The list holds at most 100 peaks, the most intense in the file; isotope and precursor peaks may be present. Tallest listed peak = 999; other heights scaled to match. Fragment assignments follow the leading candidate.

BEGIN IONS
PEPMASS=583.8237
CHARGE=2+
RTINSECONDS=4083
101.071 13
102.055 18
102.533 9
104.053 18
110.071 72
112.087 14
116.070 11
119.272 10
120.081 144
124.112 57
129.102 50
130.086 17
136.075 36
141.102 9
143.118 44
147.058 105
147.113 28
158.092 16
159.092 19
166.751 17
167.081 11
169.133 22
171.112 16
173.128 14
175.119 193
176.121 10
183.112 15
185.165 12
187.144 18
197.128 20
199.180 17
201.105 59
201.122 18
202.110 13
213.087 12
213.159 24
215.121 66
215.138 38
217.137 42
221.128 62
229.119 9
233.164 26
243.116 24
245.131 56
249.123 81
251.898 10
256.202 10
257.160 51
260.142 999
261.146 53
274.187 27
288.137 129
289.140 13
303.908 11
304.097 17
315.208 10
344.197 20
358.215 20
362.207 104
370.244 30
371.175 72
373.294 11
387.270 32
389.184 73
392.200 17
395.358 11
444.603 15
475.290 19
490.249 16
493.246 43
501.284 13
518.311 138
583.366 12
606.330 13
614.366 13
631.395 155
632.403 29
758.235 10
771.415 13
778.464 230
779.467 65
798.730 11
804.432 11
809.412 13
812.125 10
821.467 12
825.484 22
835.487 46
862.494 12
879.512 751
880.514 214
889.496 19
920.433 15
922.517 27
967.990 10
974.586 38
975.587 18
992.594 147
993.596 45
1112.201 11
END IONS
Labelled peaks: 175.119 y1, 274.187 y2, 387.270 y3, 518.311 y4, 631.395 y5, 778.464 y6, 879.512 y7, 992.594 y8, 288.137 b2, 389.184 b3, 158.092 y1-NH3, 257.160 y2-NH3, 370.244 y3-NH3, 501.284 y4-NH3, 614.366 y5-NH3, 974.586 y8-H2O, 371.175 b3-H2O, 147.058 a1, 260.142 a2, 185.165 internal LV-CO, 187.144 internal LT-CO, 197.128 internal LT-H2O, 213.159 internal LV, 215.138 internal LT, 217.137 internal LM-CO, 221.128 internal TF-CO, 245.131 internal LM, 249.123 internal TF, 344.197 internal MLV, 358.215 internal LML, 362.207 internal LTF, 392.200 internal FLM, 475.290 internal LTFL, 493.246 internal TFLM, 104.053 immonium M, 112.087 immonium R-NH3, 120.081 immonium F, 176.121 y1 isotope, 261.146 a2 isotope, 289.140 b2 isotope, 632.403 y5 isotope, 779.467 y6 isotope, 880.514 y7 isotope, 975.587 y8-H2O isotope, 993.596 y8 isotope
Rank 1: [Carbamyl]-MLTFLMLVR
Confidence in the match: near certain
Modifications: carbamylation on the N-terminus | Precursor error: -2.0 ppm | Bond coverage: 8 of 8 | Measured neutral mass: 1165.633 Da | Residues whose order the peaks leave open: none

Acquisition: Organism(s): Homo sapiens. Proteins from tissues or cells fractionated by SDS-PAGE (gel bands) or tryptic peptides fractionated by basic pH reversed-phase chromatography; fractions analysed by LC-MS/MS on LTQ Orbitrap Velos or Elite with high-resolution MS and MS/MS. Sample conditions: clinical group: histologically normal; time: fetal; material: brain; extract: SDS-PAGE gel protein fractionation; method: gel fractionation, LTQ Orbitrap Velos; fraction: 08. The protease here was trypsin. The spectra were recorded with HCD fragmentation.